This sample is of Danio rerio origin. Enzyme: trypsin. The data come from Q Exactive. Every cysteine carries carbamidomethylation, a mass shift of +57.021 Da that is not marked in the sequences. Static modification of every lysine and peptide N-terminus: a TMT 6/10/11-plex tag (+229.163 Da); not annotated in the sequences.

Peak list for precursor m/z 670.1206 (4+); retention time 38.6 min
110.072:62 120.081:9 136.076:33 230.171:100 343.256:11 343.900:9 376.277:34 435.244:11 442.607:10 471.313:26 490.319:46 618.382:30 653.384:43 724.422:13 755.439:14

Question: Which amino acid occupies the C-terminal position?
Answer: Lysine (K)

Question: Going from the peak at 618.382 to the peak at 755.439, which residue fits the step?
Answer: Spacing 137.057 -> histidine (H), residue mass 137.059.

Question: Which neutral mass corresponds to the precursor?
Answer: 2676.453 Da, obtained as 4 × (m/z − 1.00728).

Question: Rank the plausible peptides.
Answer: IQFHNVKPECLEAYNK
Assignment confidence: firm, 99%
Other candidates: -

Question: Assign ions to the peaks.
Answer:
230.17  whole tag
110.07  immonium H
490.32  y2
653.38  y3
376.28  y1
136.08  immonium Y
618.38  b3
471.31  b2
755.44  b4
724.42  y4
343.26  b1
435.24  b5²⁺
442.61  b7³⁺
120.08  immonium F

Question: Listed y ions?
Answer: y1, y2, y3 and y4.

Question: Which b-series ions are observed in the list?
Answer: b1, b2, b3, b4, b5 and b7.

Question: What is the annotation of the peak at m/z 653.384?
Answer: At m/z 653.384 the ion is y3, which denotes the last 3 residues (YNK), charge 1+.

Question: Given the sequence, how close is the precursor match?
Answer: The deviation from the calculated m/z of 670.1239 is -5.0 ppm.